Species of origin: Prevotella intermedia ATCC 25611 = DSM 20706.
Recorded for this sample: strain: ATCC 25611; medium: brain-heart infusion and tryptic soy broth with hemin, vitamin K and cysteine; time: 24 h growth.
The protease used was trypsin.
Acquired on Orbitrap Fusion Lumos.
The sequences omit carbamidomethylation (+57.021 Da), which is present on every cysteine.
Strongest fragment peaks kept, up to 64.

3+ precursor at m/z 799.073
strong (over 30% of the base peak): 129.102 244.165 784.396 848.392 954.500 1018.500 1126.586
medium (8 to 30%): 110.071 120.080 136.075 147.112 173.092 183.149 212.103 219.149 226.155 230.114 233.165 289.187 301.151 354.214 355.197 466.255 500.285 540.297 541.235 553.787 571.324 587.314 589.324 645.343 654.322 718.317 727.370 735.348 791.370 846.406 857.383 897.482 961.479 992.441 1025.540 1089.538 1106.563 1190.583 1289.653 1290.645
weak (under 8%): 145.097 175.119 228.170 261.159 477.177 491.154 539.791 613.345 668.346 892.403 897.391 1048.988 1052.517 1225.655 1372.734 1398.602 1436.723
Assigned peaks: 129.102 (y1-H2O) | 848.392 (y9) | 1018.500 (y11) | 784.396 (y9-CH4SO) | 244.165 (y2) | 954.500 (y11-CH4SO) | 1126.586 (y13-CH4SO) | 1190.583 (y13) | 1089.538 (y12) | 1025.540 (y12-CH4SO) | 230.114 (internal TAG) | 120.080 (immonium F) | 791.370 (y8) | 587.314 (y6) | 212.103 (internal TAG-H2O) | 147.112 (y1) | 654.322 (b7-CH4SO) | 897.482 (y10-CH4SO) | 355.197 (y3-NH3) | 226.155 (y2-H2O) | 846.406 (b8) | 553.787 (b10²⁺) | 961.479 (y10) | 354.214 (y3-H2O) | 727.370 (y8-CH4SO) | 718.317 (b7) | 1106.563 (b10) | 500.285 (y5) | 1289.653 (y14) | 1225.655 (y14-CH4SO) | 1436.723 (y15) | 228.170 (b2)
Peptide: KVGGDNM[Oxidation]KLFVTAGLGGM[Oxidation]SGAQPK (near certain)
Calculated monoisotopic mass: 2394.2036 Da; Share of listed intensity explained: 69%; Source protein: Urocanate hydratase (hutU, A0A2A6EE48); Taxon: Prevotella intermedia